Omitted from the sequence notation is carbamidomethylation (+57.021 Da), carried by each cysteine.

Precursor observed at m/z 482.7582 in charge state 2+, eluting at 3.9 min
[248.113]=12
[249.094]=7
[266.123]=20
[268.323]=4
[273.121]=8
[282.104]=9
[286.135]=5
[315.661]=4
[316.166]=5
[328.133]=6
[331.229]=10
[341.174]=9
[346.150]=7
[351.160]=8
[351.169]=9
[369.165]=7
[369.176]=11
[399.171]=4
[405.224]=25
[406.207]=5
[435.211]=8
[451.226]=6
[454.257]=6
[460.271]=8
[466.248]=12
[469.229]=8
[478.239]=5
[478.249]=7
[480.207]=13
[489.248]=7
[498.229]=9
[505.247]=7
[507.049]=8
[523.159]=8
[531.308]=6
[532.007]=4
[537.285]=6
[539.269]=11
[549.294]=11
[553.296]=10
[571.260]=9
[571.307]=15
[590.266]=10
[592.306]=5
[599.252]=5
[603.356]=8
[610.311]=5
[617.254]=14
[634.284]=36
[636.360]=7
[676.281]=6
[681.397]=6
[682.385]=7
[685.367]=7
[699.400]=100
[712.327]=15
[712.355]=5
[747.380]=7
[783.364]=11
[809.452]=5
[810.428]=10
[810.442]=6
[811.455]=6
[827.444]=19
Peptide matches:
1) HQPAAEIAK (0.99)
Mods: none; Molecular formula: C42H69N13O13; Monoisotopic mass: 963.5138 Da; Error: -12.4 ppm; Backbone bonds with an ion: 6 of 8; Precursor neutral mass: 963.502 Da; Residues the ladder does not order: P3-A4, A8-K9
Annotated peaks:
m/z 331.23: y3 +IAK
m/z 460.27: y4 +E
m/z 531.31: y5 +A
m/z 699.40: y7 +PA
m/z 827.44: y8 +Q
m/z 266.12: b2 +HQ
m/z 505.25: b5 +PAA
m/z 634.28: b6 +E
m/z 747.38: b7 +I
m/z 681.40: y7-H2O
m/z 682.39: y7-NH3
m/z 809.45: y8-H2O
m/z 810.44: y8-NH3
m/z 405.22: y8-H2O^2+
m/z 248.11: b2-H2O
m/z 249.09: b2-NH3
m/z 346.15: b3-NH3
m/z 617.25: b6-NH3
m/z 369.18: internal PAAE
m/z 553.30: internal PAAEIA

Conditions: Protease used: trypsin. Analysis was carried out on timsTOF Pro.